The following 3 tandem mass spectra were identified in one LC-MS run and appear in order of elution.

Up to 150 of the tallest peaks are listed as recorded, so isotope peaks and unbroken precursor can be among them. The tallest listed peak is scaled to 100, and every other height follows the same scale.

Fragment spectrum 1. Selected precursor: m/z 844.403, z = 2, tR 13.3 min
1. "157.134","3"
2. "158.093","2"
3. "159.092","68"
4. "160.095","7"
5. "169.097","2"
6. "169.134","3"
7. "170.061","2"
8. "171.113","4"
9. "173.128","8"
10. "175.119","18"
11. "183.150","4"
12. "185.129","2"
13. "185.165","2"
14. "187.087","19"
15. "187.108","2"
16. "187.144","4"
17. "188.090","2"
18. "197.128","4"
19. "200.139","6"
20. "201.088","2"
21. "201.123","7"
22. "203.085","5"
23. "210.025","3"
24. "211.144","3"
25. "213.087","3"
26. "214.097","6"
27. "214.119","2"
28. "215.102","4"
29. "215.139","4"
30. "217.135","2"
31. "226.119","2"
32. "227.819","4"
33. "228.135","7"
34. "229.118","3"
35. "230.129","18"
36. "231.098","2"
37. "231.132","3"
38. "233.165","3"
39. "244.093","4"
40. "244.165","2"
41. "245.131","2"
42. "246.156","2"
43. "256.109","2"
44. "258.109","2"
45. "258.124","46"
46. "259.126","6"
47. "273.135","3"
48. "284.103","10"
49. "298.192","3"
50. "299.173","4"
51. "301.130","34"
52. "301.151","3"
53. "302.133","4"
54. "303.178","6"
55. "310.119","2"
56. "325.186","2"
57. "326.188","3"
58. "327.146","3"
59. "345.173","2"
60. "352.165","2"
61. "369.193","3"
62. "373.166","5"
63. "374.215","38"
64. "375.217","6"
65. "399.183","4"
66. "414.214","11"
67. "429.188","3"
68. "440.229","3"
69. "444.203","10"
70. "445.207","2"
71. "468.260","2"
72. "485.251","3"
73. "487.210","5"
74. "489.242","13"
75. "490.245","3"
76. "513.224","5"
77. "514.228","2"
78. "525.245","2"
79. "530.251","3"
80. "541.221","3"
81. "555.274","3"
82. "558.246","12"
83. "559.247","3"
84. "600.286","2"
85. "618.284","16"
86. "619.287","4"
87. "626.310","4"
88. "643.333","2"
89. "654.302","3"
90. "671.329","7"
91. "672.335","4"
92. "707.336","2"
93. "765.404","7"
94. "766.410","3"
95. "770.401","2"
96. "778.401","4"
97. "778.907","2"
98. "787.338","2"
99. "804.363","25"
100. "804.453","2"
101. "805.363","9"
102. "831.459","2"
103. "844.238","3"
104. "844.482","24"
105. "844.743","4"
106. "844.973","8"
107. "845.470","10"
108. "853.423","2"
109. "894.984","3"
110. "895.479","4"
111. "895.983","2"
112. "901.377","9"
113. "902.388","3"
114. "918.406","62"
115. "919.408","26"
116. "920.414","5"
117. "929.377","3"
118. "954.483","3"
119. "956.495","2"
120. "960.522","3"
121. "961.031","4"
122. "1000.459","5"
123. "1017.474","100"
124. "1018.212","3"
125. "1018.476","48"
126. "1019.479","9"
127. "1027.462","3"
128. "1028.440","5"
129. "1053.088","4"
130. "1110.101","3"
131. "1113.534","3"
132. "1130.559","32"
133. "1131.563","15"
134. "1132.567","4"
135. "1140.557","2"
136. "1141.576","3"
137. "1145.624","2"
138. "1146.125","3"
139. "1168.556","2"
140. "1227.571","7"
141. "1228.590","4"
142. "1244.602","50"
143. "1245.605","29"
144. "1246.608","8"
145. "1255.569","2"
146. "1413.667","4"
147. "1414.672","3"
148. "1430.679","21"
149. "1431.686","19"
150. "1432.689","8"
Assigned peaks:
175.119: y_1
246.156: y_2
303.178: y_3
374.215: y_4
489.242: y_5
618.284: y_6
804.363: y_7
918.406: y_8
1017.474: y_9
1130.559: y_10
1244.602: y_11
1430.679: y_12
258.124: b_2
444.203: b_3
558.246: b_4
671.329: b_5
770.401: b_6
158.093: y_1-NH3
787.338: y_7-NH3
901.377: y_8-NH3
1113.534: y_10-NH3
1227.571: y_11-NH3
1413.667: y_12-NH3
707.336: y_12-NH3^2
541.221: b_4-NH3
654.302: b_5-NH3
230.129: a_2
530.251: a_4
643.333: a_5
200.139: internal NI-CO
214.119: internal VN
228.135: internal NI
244.093: internal DAG
273.135: internal WN-CO
301.130: internal WN
345.173: internal WW-CO
373.166: internal WW
414.214: internal WNI
487.210: internal WWN
159.092: immonium W
160.095: immonium W isotope
231.132: a_2 isotope
259.126: b_2 isotope
302.133: internal WN isotope
375.217: y_4 isotope
445.207: b_3 isotope
490.245: y_5 isotope
559.247: b_4 isotope
619.287: y_6 isotope
672.335: b_5 isotope
805.363: y_7 isotope
902.388: y_8-NH3 isotope
919.408: y_8 isotope
920.414: y_8 2nd isotope
1018.476: y_9 isotope
1019.479: y_9 2nd isotope
1131.563: y_10 isotope
1132.567: y_10 2nd isotope
1245.605: y_11 isotope
1246.608: y_11 2nd isotope
1414.672: y_12-NH3 isotope
1431.686: y_12 isotope
1432.689: y_12 2nd isotope
Potential peptides: {"AWWNIVNWEDAGAR": "99%"}
Theoretical neutral mass: 1686.7903 Da
Bonds covered: 12 of 13

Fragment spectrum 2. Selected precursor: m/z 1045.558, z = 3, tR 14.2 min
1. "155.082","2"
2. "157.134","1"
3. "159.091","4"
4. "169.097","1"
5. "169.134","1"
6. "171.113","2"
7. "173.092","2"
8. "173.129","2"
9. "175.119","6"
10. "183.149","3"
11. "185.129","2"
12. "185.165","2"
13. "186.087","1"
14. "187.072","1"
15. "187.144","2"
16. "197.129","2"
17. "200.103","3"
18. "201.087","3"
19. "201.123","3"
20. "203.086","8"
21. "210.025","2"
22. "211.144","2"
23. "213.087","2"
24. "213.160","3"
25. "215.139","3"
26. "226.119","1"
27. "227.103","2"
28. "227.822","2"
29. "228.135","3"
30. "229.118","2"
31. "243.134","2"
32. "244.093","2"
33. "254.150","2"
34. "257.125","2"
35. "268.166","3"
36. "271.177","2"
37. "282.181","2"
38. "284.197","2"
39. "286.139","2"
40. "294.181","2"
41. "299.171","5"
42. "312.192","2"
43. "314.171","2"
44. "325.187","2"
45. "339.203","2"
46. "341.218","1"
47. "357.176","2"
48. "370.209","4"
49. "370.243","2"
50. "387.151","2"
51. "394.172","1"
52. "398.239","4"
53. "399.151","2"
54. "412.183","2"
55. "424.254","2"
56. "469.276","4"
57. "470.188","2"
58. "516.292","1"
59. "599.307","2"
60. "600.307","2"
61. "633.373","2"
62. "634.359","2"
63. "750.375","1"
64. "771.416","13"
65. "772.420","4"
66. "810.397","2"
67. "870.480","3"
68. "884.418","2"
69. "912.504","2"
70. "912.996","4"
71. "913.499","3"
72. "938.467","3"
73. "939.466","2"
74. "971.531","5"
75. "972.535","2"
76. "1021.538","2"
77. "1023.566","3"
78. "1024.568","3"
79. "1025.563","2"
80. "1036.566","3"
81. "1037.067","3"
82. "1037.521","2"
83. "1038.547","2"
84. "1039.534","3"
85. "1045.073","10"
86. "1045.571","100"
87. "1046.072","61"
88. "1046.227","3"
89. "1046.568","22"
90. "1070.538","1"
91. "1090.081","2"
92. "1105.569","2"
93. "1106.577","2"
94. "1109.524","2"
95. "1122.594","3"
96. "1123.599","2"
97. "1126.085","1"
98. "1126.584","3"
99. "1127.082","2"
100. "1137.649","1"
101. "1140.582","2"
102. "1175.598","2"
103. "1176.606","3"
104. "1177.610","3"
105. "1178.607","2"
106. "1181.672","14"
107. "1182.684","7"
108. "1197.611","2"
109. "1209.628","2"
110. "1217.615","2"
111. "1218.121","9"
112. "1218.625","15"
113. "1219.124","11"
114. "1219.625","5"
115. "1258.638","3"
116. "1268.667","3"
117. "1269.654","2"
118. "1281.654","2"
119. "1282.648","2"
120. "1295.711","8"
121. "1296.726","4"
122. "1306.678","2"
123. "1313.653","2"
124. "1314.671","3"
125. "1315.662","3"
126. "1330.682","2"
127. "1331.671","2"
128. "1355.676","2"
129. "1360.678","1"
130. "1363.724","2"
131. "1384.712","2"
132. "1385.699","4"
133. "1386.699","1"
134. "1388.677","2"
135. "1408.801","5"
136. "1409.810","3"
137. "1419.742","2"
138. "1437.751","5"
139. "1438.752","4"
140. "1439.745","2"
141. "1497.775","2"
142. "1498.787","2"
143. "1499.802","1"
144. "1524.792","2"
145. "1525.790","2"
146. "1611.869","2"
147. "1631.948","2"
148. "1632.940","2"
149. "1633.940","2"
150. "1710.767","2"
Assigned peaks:
175.119: y_1
771.416: y_6
870.480: y_7
971.531: y_8
1181.672: y_10
1295.711: y_11
1408.801: y_12
200.103: b_3
299.171: b_4
398.239: b_5
469.276: b_6
810.397: b_9
938.467: b_10
1281.654: b_13
271.177: a_4
370.243: a_5
228.135: internal GAV
268.166: internal VAP
294.181: internal PLT-H2O
312.192: internal PLT
314.171: internal ALE
325.187: internal INP
341.218: internal IIN
470.188: internal PEDQ
159.091: immonium W
772.420: y_6 isotope
939.466: b_10 isotope
972.535: y_8 isotope
1182.684: y_10 isotope
1282.648: b_13 isotope
1296.726: y_11 isotope
1409.810: y_12 isotope
Potential peptides: {"AGAVVAPEDQPFVTGSSIINPLTVPWALER": "90%"}
Theoretical neutral mass: 3133.6448 Da
Bonds covered: 14 of 29

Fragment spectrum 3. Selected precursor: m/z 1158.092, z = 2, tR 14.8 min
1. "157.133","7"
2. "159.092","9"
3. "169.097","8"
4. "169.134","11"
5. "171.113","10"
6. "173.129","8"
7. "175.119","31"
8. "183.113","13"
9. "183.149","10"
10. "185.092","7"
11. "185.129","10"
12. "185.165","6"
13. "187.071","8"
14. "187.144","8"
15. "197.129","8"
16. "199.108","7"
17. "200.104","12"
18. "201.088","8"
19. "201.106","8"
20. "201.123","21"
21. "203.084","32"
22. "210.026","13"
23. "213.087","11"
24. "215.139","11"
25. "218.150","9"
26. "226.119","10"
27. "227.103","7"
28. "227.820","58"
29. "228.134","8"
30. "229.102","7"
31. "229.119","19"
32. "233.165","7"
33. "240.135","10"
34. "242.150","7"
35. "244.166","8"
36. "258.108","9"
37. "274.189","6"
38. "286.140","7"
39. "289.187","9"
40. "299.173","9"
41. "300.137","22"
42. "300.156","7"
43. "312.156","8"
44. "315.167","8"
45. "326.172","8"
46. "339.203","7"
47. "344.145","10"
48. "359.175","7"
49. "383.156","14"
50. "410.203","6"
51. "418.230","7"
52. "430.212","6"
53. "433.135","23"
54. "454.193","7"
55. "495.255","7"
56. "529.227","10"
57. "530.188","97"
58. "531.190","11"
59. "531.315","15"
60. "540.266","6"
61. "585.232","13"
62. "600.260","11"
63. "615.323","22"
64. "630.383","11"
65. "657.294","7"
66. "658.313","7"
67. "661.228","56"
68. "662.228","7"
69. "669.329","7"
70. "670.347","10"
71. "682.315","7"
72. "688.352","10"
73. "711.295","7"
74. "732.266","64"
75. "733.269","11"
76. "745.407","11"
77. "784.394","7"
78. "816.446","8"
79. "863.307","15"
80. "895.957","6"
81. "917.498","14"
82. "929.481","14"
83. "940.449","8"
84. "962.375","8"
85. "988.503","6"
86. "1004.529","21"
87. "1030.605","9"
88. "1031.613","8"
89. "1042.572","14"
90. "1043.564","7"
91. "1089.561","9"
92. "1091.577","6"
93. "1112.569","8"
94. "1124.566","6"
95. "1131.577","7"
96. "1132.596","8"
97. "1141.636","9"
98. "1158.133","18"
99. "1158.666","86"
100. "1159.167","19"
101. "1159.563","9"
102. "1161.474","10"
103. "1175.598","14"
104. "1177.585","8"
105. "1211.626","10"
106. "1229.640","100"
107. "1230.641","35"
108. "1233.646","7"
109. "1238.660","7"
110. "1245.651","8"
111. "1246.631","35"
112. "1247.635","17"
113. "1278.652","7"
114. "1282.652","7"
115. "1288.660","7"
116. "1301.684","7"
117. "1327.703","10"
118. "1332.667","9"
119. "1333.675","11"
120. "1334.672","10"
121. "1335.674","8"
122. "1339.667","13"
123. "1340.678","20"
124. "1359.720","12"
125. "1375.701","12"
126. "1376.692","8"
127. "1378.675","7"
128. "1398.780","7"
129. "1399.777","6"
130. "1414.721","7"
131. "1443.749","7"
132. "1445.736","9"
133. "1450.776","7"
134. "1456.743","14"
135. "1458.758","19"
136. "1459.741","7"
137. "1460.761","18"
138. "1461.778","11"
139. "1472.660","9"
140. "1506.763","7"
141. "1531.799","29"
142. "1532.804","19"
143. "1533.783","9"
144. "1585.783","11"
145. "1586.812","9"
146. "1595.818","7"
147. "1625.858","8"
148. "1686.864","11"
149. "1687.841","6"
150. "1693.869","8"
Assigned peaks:
175.119: y_1
274.189: y_2
917.498: y_9
1175.598: y_11
1246.631: y_12
1359.720: y_13
1460.761: y_14
1531.799: y_15
784.394: b_8
1443.749: y_14-NH3
1247.635: y_12 isotope
1532.804: y_15 isotope
Potential peptides: {"GVLDDANVATIAEEAETLAASVR": "90%"}
Theoretical neutral mass: 2314.1652 Da
Bonds covered: 8 of 22

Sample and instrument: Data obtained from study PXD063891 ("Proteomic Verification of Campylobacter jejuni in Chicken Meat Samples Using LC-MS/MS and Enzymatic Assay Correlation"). Sample details: material: bacterial colonies isolated from retail chicken meat; medium: selective agar, microaerobic, 37 °C; extract: whole-cell lysate, in-gel trypsin digest. The protease here was trypsin. The peptides were measured on Orbitrap Exploris 240.